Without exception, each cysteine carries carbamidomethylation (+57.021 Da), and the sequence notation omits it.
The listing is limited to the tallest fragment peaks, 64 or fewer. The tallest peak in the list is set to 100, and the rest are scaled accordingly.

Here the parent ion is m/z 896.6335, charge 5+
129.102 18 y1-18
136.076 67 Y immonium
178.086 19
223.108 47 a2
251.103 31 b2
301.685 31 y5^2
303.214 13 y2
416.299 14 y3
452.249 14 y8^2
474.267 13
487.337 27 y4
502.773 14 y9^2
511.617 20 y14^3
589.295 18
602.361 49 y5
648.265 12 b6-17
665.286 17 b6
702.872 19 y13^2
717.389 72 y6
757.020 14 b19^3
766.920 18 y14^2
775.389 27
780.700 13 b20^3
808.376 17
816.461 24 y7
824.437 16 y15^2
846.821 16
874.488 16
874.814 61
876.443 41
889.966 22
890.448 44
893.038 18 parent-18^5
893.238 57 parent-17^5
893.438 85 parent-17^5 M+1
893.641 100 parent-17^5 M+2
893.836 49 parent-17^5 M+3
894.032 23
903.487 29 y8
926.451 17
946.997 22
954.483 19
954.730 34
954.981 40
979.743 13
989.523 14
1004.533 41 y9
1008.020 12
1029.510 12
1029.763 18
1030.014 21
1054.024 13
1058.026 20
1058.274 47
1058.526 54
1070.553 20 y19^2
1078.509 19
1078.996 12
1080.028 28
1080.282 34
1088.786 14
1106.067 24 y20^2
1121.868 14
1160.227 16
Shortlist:
#1 YSNSNVIMHETSQYHVQHLATFIMDKSEAITSVDDAIRK (0.90)
Calculated mass: 4478.1635 Da
Intensity explained: 55%
Bond coverage: 15 of 38
Protein: Epidermal growth factor receptor kinase substrate 8-like protein 2 (EPS8L2, Q9H6S3)
Residues: 39-77
Protein's organism: Homo sapiens
Order not fixed by the main ion series: Y1-S2, N3-V6, I7-L19, T21-M24, S27-I30, R38-K39

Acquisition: The sample under study is from Homo sapiens. The peptides result from digestion with trypsin. Fragmentation method: HCD.